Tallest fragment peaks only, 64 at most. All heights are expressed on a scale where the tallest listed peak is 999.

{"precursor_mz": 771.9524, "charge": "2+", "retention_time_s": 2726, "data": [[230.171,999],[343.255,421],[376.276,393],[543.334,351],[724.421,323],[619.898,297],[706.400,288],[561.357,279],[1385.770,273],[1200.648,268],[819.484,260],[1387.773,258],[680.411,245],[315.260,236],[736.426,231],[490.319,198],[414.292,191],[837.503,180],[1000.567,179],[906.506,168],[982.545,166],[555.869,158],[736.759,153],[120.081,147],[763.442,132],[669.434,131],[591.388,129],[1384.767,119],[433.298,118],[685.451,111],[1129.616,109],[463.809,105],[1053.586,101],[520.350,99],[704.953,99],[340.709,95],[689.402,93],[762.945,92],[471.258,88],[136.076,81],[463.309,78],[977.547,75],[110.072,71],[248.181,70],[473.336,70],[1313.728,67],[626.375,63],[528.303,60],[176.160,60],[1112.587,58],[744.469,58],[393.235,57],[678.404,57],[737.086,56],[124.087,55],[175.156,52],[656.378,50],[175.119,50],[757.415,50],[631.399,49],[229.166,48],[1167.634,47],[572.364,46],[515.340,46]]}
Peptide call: [TMT6plex]-IAEYLYANK[TMT6plex]
Estimated confidence: 99%
Alternatives: none found
Modified residues: a TMT 6/10/11-plex tag on the N-terminus and a TMT 6/10/11-plex tag on K9 | Molecular formula: C67[13C]8H117N13[15N]2O19 | Share of listed intensity explained: 56% | Backbone bonds with an ion: 8 of 8 | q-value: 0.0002 | Protein match: Malic enzyme (Me2, A0A0G2K502) | Stretches of unproven order: none
Explained peaks:
ion	m/z
y(1)	376.276
y(2)	490.319
y(3)	561.357
y(4)	724.421
y(5)	837.503
y(6)	1000.567
y(7)	1129.616
y(8)	1200.648
b(1)	343.255
b(2)	414.292
b(3)	543.334
b(4)	706.400
b(5)	819.484
b(6)	982.545
b(7)	1053.586
b(8)	1167.634
y(7)-NH3	1112.587
a(1)	315.260
a(3)	515.340
a(4)	678.404
p-H2O^2+	762.945
p-NH3^2+	763.442
immonium Y	136.076
intact tag	230.171

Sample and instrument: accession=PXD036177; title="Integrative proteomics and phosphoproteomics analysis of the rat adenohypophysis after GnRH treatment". The biological source of the sample is Rattus norvegicus. Adenohypophysis lysed in 8 M urea, reduced, alkylated, trypsin digested, TMT labelled, high-pH reverse-phase fractionated, IMAC phosphopeptide enrichment; EASY-nLC 1200 nanoLC coupled to Q Exactive HF-X, DDA, MaxQuant. Experimental condition: material: adenohypophysis; multiplexed conditions: negative control and GnRH (gonadorelin) treated. Enzymatic digestion was performed using trypsin. Ion dissociation was performed by HCD.